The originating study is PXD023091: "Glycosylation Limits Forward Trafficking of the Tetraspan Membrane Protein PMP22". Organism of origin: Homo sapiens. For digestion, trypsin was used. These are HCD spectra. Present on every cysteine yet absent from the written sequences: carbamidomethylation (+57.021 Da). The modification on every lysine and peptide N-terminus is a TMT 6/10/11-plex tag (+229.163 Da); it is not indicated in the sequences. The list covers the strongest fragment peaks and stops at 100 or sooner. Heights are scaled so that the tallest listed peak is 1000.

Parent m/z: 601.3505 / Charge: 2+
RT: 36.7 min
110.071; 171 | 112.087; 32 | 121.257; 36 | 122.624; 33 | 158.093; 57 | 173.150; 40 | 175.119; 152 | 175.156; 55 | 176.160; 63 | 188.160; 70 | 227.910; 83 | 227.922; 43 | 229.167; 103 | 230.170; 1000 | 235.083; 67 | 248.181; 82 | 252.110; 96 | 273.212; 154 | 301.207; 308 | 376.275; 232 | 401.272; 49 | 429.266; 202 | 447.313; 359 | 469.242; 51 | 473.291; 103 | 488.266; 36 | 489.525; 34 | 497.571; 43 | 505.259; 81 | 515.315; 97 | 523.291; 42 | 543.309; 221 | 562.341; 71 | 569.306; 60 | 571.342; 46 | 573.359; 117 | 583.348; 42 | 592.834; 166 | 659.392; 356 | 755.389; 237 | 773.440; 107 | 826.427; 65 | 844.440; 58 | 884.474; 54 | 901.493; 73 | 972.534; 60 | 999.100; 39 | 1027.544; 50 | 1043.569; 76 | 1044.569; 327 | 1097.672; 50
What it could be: {"AQNPDAK": "secure, 99%"}
PTMs: only the fixed ones
Elemental formula: C46[13C]8H90N12[15N]2O16
Theoretical neutral mass: 1200.6868 Da
Intensity explained: 60%
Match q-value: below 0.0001
Species: Homo sapiens
Observed mass: 1200.686 Da
Assigned peaks:
mz,ion
230.17,cleaved tag
273.21,a1
301.21,b1
376.28,y1
401.27,a2
429.27,b2
447.31,y2
515.32,a3
543.31,b3
562.34,y3
592.83,precursor-NH3^2+
659.39,y4
755.39,b5
773.44,y5
826.43,b6
884.47,y6-NH3
901.49,y6